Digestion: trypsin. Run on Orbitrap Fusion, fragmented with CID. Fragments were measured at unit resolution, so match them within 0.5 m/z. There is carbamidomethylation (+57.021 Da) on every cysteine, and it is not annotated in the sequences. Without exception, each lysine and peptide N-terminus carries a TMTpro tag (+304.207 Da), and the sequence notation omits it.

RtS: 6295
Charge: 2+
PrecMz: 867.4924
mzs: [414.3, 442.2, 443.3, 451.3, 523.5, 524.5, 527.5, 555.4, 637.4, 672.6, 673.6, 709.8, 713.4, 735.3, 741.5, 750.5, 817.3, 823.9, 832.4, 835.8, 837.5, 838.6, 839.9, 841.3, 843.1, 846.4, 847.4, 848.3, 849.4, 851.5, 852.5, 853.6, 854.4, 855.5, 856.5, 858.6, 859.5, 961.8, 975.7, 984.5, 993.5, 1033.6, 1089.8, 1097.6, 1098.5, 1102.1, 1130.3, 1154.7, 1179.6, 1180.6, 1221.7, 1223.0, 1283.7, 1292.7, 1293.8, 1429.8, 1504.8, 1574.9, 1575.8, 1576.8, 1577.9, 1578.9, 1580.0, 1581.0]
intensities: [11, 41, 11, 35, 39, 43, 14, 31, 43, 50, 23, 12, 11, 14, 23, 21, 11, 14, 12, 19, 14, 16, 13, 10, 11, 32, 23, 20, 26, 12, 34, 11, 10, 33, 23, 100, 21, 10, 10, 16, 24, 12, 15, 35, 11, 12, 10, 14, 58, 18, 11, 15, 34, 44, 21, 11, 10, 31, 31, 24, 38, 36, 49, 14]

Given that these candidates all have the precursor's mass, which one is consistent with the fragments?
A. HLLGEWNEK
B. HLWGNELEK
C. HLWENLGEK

Choice C (HLWENLGEK). Number of matched b and y ions: 8 for A, 9 for B and 13 for C.

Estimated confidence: 99%
Peak identities: 858.6 -> precursor-H2O²⁺, 1179.6 -> y_7, 1292.7 -> y_8, 637.4 -> y_3, 442.2 -> b_1, 1097.6 -> b_6, 451.3 -> y_1, 1283.7 -> b_8, 852.5 -> b_4-H2O, 555.4 -> b_2, 993.5 -> y_6, 741.5 -> b_3, 750.5 -> y_4, 1293.8 -> y_8+i, 1180.6 -> y_7+i, 984.5 -> b_5, 527.5 -> a_2, 1154.7 -> b_7, 414.3 -> a_1, 853.6 -> b_4-H2O+i, 713.4 -> a_3, 1098.5 -> b_6+i, 443.3 -> b_1+i